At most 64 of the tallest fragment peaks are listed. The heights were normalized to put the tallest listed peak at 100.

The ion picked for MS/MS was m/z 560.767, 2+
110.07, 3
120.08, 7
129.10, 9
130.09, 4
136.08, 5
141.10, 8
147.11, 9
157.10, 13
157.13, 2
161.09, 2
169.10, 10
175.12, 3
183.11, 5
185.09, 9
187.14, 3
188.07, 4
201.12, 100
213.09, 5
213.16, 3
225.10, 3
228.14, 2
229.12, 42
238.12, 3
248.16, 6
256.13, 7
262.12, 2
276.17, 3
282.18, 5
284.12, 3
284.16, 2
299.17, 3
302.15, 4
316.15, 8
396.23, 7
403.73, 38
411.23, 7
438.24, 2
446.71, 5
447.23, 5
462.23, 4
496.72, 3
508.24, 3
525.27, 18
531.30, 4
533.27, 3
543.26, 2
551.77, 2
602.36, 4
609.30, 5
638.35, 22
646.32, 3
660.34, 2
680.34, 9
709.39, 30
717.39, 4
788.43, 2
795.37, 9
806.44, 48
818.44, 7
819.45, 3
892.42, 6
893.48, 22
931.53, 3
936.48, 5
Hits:
1) LDPDAFGETR - 0.90
Mods: none
Share of listed intensity explained: 34%
Source protein: [Pyruvate dehydrogenase [acetyl-transferring]]-phosphatase 2, mitochondrial (PTC6, P25646)
Measured neutral mass: 1119.519 Da
Annotation:
mz,ion
175.12,y1
276.17,y2
462.23,y4
609.30,y5
680.34,y6
795.37,y7
892.42,y8
446.71,y8^2
229.12,b2
201.12,a2
551.77,prec-H2O^2
284.12,int. PDA
120.08,imm F

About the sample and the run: The sample was prepared from Saccharomyces cerevisiae. The sample: material: mitochondria; genotype: fmp40 deletion; method: Orbitrap Exploris 480, DDA positive mode. Peptides were generated by digestion with trypsin. The peptide ions were fragmented by HCD.